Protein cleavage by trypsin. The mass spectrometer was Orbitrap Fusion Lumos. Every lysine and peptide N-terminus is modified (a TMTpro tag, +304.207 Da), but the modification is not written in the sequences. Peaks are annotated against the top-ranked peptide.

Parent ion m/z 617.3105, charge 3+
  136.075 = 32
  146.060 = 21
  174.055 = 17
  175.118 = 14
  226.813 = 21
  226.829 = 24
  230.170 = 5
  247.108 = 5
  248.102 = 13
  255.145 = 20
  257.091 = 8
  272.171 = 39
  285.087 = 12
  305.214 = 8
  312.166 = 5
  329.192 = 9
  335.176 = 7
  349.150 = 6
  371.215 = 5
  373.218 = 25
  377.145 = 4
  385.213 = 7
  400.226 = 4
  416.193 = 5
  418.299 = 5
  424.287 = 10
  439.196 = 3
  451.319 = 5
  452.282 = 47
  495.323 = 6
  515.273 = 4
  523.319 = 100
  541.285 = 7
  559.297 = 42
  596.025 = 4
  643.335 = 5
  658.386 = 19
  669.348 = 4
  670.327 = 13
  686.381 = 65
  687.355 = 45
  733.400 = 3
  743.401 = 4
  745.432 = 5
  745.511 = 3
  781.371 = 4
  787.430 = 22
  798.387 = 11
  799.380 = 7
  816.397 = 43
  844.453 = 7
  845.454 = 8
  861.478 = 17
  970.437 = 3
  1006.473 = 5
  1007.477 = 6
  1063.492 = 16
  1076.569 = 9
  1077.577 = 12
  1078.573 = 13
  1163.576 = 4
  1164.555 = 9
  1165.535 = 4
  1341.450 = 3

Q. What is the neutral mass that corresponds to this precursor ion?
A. That works out to 1848.910 Da: (m/z − 1.00728) × 3.

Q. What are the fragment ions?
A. 136.075 (immonium Y), 175.118 (y1), 248.102 (int GW[Trp->Kynurenin]), 255.145 (y2-NH3), 272.171 (y2), 305.214 (tag ion), 335.176 (y5-H2O++), 349.150 (int TGW[Trp->Kynurenin]), 373.218 (y3), 377.145 (int GW[Trp->Kynurenin]E), 416.193 (int QWT), 424.287 (a1), 452.282 (b1), 495.323 (a2), 523.319 (b2), 541.285 (y4-H2O), 559.297 (y4), 658.386 (a3), 669.348 (y5-H2O), 670.327 (y5-NH3), 686.381 (b3), 687.355 (y5), 787.430 (b4), 798.387 (y6-H2O), 816.397 (y6), 844.453 (b5), 1006.473 (y7), 1007.477 (y7 isotope), 1063.492 (y8), 1163.576 (b7)

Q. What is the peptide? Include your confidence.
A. FAYTGW[Trp->Kynurenin]EQWTPR
How sure: 0.90
Alternatives: none

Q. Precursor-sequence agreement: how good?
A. Theoretical m/z 617.3113; mass error -1.2 ppm.

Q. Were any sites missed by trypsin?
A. The peptide contains none.